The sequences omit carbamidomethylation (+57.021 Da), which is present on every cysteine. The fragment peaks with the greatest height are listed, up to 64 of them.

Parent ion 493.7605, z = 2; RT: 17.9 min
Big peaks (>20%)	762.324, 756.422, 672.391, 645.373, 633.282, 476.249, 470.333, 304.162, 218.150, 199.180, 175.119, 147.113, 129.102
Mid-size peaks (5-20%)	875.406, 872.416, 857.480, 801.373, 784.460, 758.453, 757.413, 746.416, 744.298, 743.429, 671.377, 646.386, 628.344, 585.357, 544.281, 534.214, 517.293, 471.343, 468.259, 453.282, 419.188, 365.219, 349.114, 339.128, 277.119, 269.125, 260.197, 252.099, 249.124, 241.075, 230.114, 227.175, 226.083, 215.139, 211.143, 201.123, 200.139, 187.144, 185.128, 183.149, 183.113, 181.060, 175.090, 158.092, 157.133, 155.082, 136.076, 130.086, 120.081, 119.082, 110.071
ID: ENASDPLIK (confidence 0.99)
Error: -1.6 ppm
Matched intensity: 21%
Cleavages seen: 7 of 8
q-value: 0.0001
Protein match: Dehydrogenase/reductase (SDR family) member 1 (DHRS1, Q2KIS4)
Species: Bos taurus
Measured neutral mass: 985.506 Da
Stretches of unproven order: P6-L7
Peaks accounted for:
- y1, 147.113
- y1-H2O, 129.102
- y4, 470.333
- y6, 672.391
- b2-H2O, 226.083
- y2, 260.197
- y7, 743.429
- y1-NH3, 130.086
- y8, 857.480
- y5, 585.357

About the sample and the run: The sample originates from Bos taurus. Recorded for this sample: strain: Holstein; material: rumen epithelium. Digested with trypsin. The instrument was Q Exactive HF, and the fragmentation method was HCD.